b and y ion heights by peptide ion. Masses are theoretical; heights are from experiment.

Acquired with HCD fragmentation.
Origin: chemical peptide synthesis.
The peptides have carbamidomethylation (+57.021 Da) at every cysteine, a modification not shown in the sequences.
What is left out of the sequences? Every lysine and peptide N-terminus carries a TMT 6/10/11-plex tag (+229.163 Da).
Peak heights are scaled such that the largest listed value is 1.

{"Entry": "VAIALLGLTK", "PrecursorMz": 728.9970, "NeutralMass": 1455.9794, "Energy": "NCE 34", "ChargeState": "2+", "x": [329.239, 376.276, 400.276, 477.323, 513.360, 584.397, 590.407, 647.429, 697.481, 760.513, 810.565, 867.586, 873.597, 944.634, 980.671, 1057.718, 1081.718, 1128.755], "height": [0.67, 0.36, 0.68, 0.40, 0.69, 0.60, 0.19, 1.00, 0.71, 0.53, 0.46, 0.16, 0.29, 0.38, 0.10, 0.14, 0.05, 0.26], "ion": ["b1", "y1", "b2", "y2", "b3", "b4", "y3", "y4", "b5", "y5", "b6", "b7", "y6", "y7", "b8", "y8", "b9", "y9"]}

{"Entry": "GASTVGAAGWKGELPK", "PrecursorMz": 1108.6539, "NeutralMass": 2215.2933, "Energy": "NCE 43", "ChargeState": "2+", "x": [287.192, 358.229, 376.276, 445.261, 473.328, 546.308, 586.413, 645.377, 702.398, 715.455, 722.919, 751.430, 772.477, 773.435, 815.951, 844.473, 901.494, 1087.573, 1129.734, 1444.831, 1501.853, 1630.895], "height": [0.46, 0.42, 0.39, 0.60, 1.00, 0.70, 0.10, 0.31, 0.59, 0.02, 0.03, 0.03, 0.12, 0.42, 0.02, 0.22, 0.26, 0.06, 0.02, 0.02, 0.02, 0.02], "ion": ["b1", "b2", "y1", "b3", "y2", "b4", "y3", "b5", "b6", "y4", "b11 2+", "b12 2+", "y5", "b7", "b13 2+", "b8", "b9", "b10", "y6", "b11", "b12", "b13"]}

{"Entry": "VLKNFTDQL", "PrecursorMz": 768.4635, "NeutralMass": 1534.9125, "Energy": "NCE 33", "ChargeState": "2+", "x": [260.160, 329.239, 442.323, 457.315, 530.850, 581.373, 638.887, 702.916, 799.581, 913.624, 1094.604, 1161.740, 1207.688, 1276.767], "height": [0.01, 0.10, 0.04, 0.05, 0.08, 0.11, 1.00, 0.28, 0.02, 0.02, 0.05, 0.01, 0.06, 0.02], "ion": ["y2", "b1", "b2", "b4 2+", "b5 2+", "b6 2+", "b7 2+", "b8 2+", "b3", "b4", "y7", "b6", "y8", "b7"]}

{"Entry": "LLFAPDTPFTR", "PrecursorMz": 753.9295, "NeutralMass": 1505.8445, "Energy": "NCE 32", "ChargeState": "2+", "x": [175.119, 276.167, 343.254, 456.338, 520.288, 603.407, 621.336, 674.444, 736.362, 833.415, 886.524, 904.452, 987.571, 1051.521, 1164.605, 1231.692, 1332.740], "height": [0.11, 0.01, 0.35, 0.31, 0.07, 0.27, 1.00, 0.37, 0.01, 0.21, 0.69, 0.15, 0.12, 0.23, 0.24, 0.02, 0.03], "ion": ["y1", "y2", "b1", "b2", "y4", "b3", "y5", "b4", "y6", "y7", "b6", "y8", "b7", "y9", "y10", "b9", "b10"]}

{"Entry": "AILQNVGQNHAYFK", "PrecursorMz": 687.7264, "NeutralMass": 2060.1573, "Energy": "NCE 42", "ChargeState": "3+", "x": [301.207, 376.276, 414.291, 447.755, 523.344, 527.375, 597.317, 652.867, 655.434, 686.407, 757.445, 769.477, 868.545, 894.503, 925.567, 1008.546, 1053.625, 1167.668], "height": [0.86, 0.76, 1.00, 0.05, 0.55, 0.63, 0.01, 0.03, 0.46, 0.49, 0.36, 0.49, 0.13, 0.05, 0.10, 0.02, 0.05, 0.04], "ion": ["b1", "y1", "b2", "y5 2+", "y2", "b3", "y8 2+", "b10 2+", "b4", "y3", "y4", "b5", "b6", "y5", "b7", "y6", "b8", "b9"]}

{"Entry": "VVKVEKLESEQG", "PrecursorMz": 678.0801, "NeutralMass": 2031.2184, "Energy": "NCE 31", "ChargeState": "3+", "x": [204.098, 329.239, 333.140, 393.286, 420.173, 428.307, 442.820, 507.342, 662.299, 685.971, 742.513, 802.967, 807.034, 850.550, 852.501, 915.071, 1019.557, 1148.600, 1247.668], "height": [0.60, 1.00, 0.07, 0.53, 0.13, 0.40, 0.53, 0.93, 0.07, 0.40, 0.20, 0.27, 0.33, 0.27, 0.80, 0.67, 0.27, 0.13, 0.13], "ion": ["y2", "b1", "y3", "b3 2+", "y4", "b2", "b4 2+", "b5 2+", "y6", "b6 2+", "b7 2+", "y10 2+", "b8 2+", "b9 2+", "y11 2+", "b10 2+", "y7", "y8", "y9"]}